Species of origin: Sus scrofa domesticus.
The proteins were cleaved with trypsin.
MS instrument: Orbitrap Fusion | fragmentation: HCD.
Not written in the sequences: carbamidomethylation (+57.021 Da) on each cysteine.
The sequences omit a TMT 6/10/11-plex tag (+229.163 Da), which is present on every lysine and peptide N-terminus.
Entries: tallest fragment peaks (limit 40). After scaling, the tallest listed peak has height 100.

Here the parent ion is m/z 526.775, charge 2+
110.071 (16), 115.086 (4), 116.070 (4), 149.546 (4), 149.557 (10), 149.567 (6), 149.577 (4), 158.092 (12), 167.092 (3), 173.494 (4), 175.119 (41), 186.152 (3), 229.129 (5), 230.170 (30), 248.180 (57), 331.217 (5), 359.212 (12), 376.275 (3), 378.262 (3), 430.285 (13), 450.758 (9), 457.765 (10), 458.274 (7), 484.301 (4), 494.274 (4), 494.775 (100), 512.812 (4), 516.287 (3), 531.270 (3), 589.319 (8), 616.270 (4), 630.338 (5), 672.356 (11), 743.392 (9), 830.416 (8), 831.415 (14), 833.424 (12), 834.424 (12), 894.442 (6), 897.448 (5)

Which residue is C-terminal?
Arginine, i.e. R.

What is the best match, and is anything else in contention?
EVMM(ox)AAR (strong, 90%) / EVM(ox)MAAR (very weak, 5%)
Same sequence; the site is what is uncertain.

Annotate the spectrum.
158.09 is y1-NH3, 175.12 is y1, 229.13 is y2-NH3, 230.17 is intact tag, 331.22 is a1, 359.21 is b1, 430.29 is a2, 458.27 is b2, 494.78 is precursor-CH4SO 2+, 531.27 is y5-CH4SO, 589.32 is b3, 630.34 is y6-CH4SO, 672.36 is b4-CH4SO, 743.39 is b5-CH4SO

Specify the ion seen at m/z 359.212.
The peak at m/z 359.212 belongs to b1, i.e. the first residue (E), charge 1+.

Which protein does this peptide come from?
Cytochrome c oxidase subunit 5B, mitochondrial (COX5B, Q5S3G4), residues 50 to 56.

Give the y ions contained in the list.
y1.